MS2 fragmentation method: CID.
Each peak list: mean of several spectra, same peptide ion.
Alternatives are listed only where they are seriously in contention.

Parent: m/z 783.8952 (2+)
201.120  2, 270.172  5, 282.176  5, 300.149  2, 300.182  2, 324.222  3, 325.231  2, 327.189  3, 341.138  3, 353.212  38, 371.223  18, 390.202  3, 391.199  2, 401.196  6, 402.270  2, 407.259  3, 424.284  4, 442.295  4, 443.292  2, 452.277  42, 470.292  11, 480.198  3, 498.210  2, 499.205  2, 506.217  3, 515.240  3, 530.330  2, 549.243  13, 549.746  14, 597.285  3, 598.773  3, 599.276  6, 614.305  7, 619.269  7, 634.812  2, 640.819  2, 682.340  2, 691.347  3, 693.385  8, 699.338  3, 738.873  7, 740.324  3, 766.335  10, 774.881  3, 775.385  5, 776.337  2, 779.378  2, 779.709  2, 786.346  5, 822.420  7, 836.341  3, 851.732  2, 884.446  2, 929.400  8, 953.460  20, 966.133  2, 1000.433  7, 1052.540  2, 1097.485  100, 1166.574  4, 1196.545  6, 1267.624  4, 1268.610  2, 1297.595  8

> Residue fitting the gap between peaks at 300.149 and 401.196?
Subtraction gives 101.047, which matches the residue mass of threonine (T) (101.048).

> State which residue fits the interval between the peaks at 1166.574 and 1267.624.
The distance between the peaks is 101.050, which fits the residue mass of threonine (T), 101.048.

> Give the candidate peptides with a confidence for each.
GEITNVMEYQAIAK
Conf.: 0.99

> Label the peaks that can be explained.
402.270 (y4+), 530.330 (y5+), 693.385 (y6+), 822.420 (y7+), 953.460 (y8+), 1052.540 (y9+), 1166.574 (y10+), 1267.624 (y11+), 300.149 (b3+), 401.196 (b4+), 515.240 (b5+), 614.305 (b6+), 201.120 (y2-NH3+), 682.340 (y12-NH3++), 498.210 (b5-NH3+), 597.285 (b6-NH3+), 774.881 (prec-H2O++), 775.385 (prec-NH3++), 1268.610 (y11+ iso1)

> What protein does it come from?
Glycolate oxidase 1 (GO1, A0A3L6E0R4), residues 2 to 15.

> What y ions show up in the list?
y4, y5, y6, y7, y8, y9, y10 and y11.